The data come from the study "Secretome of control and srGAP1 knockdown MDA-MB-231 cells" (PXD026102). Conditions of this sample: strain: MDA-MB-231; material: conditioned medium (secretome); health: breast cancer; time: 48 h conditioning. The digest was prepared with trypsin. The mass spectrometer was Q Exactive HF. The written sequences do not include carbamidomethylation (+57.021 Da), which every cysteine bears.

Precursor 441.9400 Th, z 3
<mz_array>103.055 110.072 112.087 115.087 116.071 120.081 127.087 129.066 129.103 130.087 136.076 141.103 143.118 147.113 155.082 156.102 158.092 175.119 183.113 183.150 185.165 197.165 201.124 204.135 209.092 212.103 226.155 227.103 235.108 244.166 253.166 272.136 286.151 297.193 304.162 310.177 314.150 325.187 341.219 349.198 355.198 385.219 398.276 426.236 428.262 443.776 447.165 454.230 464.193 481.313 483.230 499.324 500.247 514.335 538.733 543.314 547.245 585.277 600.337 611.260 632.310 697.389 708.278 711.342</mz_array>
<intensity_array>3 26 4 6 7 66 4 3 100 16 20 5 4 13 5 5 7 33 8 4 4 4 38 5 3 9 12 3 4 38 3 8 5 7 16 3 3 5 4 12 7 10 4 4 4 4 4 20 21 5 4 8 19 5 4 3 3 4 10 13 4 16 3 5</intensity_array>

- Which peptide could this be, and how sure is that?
  1) KTGVKLPGGLEPK (99%)

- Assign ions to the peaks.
    129.103 y_1-H2O
  130.087 y_1-NH3
  147.113 y_1
  226.155 y_2-H2O
  244.166 y_2
  349.198 y_7++
  355.198 y_3-H2O
  514.335 b_5
  543.314 y_5
  600.337 y_6
  697.389 y_7
Further peaks fit a co-eluting peptide: DIRDPNFCER, 3+, precursor 441.21. Ions: y_1 175.119, y_2 304.162, b_3 385.219, y_3 464.193, b_4 500.247, y_4 611.260, b_6 711.342